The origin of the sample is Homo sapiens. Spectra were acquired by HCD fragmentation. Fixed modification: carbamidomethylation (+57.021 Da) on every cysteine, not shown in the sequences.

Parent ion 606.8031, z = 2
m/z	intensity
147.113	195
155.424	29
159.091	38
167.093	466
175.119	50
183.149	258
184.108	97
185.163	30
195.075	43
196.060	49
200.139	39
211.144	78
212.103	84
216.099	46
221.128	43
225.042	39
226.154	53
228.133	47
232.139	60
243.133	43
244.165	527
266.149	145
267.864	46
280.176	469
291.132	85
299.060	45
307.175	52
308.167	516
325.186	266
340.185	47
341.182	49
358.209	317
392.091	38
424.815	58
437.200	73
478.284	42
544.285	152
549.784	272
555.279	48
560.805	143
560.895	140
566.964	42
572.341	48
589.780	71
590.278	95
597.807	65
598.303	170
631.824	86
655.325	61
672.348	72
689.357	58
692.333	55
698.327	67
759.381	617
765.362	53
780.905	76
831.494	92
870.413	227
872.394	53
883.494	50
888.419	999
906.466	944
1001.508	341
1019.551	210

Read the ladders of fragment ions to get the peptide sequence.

Charge 2+ and m/z 606.8031 put the neutral mass of the precursor at 1211.592 Da.

y ladder (C-terminus first), start = water + proton (19.018):
y1 147.113: +128.095 = K
y2 244.165: +97.052 = P
y3 358.209: +114.044 = N
y4 544.285: +186.076 = W
y5 672.348: +128.063 = Q
y6 759.381: +87.033 = S
y7 888.419: +129.038 = E
y8 1001.508: +113.089 = L/I
Step from the final y ion to the whole peptide (MH+): 211.09 = tentatively N + P, order unknown

Beginning at a proton (1.007), read the b ions from the N-terminus:
b2 212.103: +211.096 = tentatively N + P, order unknown
b3 325.186: +113.083 = L/I

From these steps alone: [gap 211.096]LESQWNPK. L is written for L/I.

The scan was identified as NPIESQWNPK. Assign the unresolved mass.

Gap 211.096 -> NP (211.096)
Its calculated mass is 1211.593 Da, and the precursor gives 1211.592.

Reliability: near certain, 99%
Fragment annotation:
147.113 → y1
244.165 → y2
358.209 → y3
544.285 → y4
672.348 → y5
759.381 → y6
888.419 → y7
1001.508 → y8
549.784 → y9^2
212.103 → b2
325.186 → b3
226.154 → y2-H2O
341.182 → y3-NH3
655.325 → y5-NH3
870.413 → y7-H2O
195.075 → b2-NH3
307.175 → b3-H2O
437.200 → b4-NH3
184.108 → a2
597.807 → precursor-H2O^2
183.149 → internal PI-CO
211.144 → internal PI
216.099 → internal SQ
243.133 → internal IE
340.185 → internal PIE
555.279 → internal PIESQ
159.091 → immonium W